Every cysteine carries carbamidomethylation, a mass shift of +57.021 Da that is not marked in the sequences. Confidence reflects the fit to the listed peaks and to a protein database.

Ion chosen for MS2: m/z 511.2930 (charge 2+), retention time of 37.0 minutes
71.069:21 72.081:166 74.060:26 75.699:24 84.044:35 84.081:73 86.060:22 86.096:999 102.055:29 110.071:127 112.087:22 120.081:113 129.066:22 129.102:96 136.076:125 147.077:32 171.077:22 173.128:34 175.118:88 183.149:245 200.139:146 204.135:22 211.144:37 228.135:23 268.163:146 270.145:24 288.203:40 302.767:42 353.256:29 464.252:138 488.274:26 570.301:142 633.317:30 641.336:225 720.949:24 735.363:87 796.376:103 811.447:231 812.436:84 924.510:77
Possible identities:
* LPGLELSHR | probable
PTMs: none
Chemical formula: C45H76N14O13
Monoisotopic mass: 1020.5716 Da
Share of listed intensity explained: 55%
Backbone bonds with an ion: 4 of 8
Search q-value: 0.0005
Source protein: Mucosal addressin cell adhesion molecule 1 (MADCAM1, Q13477)
Location: 210-218
Species: Homo sapiens
Assignments:
L/I immonium	86.096
a2	183.149
y7	811.447
y5	641.336
b3	268.163
H immonium	110.071
y1	175.118
b2	211.144
E-H2O immonium	84.044
E immonium	102.055
R-NH3 immonium	112.087

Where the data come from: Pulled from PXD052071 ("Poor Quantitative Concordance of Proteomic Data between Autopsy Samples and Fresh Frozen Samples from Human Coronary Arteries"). Sample species: Homo sapiens. Recorded for this sample: material: left anterior descending coronary artery, proximal segment. Digestion of the proteins employed trypsin. Instrument: Q Exactive HF, HCD.